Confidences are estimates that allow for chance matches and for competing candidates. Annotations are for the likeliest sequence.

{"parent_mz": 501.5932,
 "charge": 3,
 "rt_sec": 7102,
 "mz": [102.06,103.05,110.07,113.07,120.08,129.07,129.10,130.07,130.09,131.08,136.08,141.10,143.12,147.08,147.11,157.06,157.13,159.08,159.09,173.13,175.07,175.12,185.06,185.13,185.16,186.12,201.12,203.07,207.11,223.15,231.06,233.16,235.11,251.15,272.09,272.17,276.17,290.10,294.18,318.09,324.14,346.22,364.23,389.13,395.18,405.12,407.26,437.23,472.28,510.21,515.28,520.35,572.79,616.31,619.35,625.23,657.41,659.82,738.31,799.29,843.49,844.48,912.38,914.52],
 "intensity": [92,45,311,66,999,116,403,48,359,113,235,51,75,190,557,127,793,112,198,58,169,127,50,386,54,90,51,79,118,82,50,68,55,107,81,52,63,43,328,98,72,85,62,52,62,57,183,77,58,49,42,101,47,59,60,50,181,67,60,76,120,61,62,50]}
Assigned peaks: 147.11 [y_1+]; 294.18 [y_2+]; 407.26 [y_3+]; 520.35 [y_4+]; 657.41 [y_5+]; 843.49 [y_6+]; 914.52 [y_7+]; 515.28 [y_8++]; 572.79 [y_9++]; 616.31 [y_10++]; 659.82 [y_11++]; 185.13 [b_2+]; 129.10 [y_1-H2O+]; 130.09 [y_1-NH3+]; 276.17 [y_2-H2O+]; 157.13 [a_2+]; 131.08 [internal AS-CO]; 147.08 [internal SS-CO]; 157.06 [internal SS-H2O]; 159.08 [internal AS]; 175.07 [internal SS]; 185.06 [internal SD-H2O]; 203.07 [internal SD]; 223.15 [internal HI-CO]; 231.06 [internal DD]; 251.15 [internal HI]; 272.09 [internal SSD-H2O]; 290.10 [internal SSD]; 318.09 [internal SDD]; 324.14 [internal WH]; 364.23 [internal HIL]; 389.13 [internal SDDA]; 395.18 [internal AWH]; 405.12 [internal SSDD]; 437.23 [internal WHI]; 510.21 [internal DAWH]; 110.07 [imm. H]; 120.08 [imm. F]; 159.09 [imm. W]
Shortlist:
- LASSDDAWHILFK [high]
Modified residues: none
Matched intensity: 78%
Cleavages seen: 11 of 12
Observed mass: 1501.758 Da
Residues the ladder does not order: L1-A2

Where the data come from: The protein sample was treated with trypsin for digestion. Recorded with HCD fragmentation (instrument: Q Exactive).